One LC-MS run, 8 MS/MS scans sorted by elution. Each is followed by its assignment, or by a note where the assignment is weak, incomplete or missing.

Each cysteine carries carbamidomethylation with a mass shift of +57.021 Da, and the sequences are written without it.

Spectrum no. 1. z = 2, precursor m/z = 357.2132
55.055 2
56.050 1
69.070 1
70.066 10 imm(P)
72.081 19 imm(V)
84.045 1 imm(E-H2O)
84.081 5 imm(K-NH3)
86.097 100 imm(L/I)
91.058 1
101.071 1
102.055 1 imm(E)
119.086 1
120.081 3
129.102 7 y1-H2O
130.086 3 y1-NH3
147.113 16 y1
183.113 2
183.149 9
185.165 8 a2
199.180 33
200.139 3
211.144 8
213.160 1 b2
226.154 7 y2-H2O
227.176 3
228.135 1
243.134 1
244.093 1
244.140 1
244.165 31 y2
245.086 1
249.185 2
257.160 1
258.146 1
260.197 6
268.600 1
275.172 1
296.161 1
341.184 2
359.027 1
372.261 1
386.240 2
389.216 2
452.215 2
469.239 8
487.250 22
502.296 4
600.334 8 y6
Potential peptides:
- LVEAGPK, 40%

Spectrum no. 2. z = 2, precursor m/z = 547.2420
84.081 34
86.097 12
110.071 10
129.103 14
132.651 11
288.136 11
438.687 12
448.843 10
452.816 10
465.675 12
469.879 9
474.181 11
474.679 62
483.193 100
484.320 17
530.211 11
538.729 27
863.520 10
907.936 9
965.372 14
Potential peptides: none found

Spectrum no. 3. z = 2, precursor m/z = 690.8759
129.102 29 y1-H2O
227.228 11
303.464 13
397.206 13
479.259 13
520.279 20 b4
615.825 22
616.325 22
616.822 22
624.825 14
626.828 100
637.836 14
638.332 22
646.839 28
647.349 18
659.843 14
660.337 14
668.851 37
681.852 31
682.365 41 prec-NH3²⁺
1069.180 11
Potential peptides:
- YVEKWPRQFK, 50%

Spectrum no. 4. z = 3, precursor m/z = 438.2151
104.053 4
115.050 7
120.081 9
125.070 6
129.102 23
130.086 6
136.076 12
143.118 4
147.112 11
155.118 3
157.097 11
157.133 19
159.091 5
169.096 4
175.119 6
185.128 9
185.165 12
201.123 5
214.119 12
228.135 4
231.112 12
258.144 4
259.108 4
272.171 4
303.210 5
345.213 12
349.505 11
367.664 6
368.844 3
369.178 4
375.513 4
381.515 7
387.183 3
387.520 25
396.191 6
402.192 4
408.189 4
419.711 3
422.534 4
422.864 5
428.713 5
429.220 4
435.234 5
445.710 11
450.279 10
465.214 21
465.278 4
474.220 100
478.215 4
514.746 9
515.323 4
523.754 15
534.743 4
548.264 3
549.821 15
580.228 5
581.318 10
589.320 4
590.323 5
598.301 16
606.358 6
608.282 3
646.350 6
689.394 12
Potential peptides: unknown

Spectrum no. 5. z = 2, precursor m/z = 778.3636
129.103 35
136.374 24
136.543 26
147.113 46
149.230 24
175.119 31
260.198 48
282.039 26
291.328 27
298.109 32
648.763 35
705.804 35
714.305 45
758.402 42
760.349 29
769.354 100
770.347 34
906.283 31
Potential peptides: unassigned

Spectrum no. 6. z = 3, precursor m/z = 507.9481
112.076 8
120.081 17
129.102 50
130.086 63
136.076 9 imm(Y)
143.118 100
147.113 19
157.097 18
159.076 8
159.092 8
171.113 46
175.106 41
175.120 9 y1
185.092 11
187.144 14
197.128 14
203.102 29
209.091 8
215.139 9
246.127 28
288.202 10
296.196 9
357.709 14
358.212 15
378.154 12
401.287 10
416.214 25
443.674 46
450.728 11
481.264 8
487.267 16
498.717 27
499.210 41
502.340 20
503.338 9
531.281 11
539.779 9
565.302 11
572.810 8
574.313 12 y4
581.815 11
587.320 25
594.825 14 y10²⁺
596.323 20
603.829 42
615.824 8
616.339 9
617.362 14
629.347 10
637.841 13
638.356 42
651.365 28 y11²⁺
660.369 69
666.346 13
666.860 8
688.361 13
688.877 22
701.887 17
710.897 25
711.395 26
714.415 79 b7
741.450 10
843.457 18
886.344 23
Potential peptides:
- GYIPVIAHPERNR, 35%

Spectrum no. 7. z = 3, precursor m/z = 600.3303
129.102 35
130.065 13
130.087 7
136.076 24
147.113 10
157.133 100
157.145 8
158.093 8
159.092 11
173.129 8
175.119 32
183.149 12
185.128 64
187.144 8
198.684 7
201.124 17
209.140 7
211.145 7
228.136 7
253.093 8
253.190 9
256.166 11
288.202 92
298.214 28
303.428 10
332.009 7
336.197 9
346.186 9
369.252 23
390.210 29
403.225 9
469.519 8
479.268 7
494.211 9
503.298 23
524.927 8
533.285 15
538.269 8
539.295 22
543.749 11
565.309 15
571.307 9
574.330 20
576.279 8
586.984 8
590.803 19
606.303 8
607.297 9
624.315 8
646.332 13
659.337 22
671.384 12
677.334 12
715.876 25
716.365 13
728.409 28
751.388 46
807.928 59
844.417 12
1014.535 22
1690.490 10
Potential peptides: no peptide assigned

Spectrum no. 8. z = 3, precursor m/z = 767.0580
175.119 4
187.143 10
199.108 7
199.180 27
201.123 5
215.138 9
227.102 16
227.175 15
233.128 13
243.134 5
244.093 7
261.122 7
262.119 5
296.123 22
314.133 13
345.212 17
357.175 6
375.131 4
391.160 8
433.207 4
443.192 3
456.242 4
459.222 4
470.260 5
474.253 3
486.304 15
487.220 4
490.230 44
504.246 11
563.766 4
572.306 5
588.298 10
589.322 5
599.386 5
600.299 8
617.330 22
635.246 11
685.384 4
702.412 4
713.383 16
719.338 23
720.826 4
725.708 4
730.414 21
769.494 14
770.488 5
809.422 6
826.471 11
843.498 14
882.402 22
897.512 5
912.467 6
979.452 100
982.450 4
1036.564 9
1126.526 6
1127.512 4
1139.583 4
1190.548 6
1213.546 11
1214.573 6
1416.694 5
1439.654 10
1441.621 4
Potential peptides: unidentified

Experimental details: Taxonomy: Bacillus atrophaeus ATCC 9372. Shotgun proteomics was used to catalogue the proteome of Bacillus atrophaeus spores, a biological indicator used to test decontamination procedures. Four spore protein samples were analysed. Conditions of this sample: strain: ATCC 9372; material: spores; extract: SDS-PAGE single band, trypsin digest. The protease here was trypsin. Instrument used: Q Exactive HF.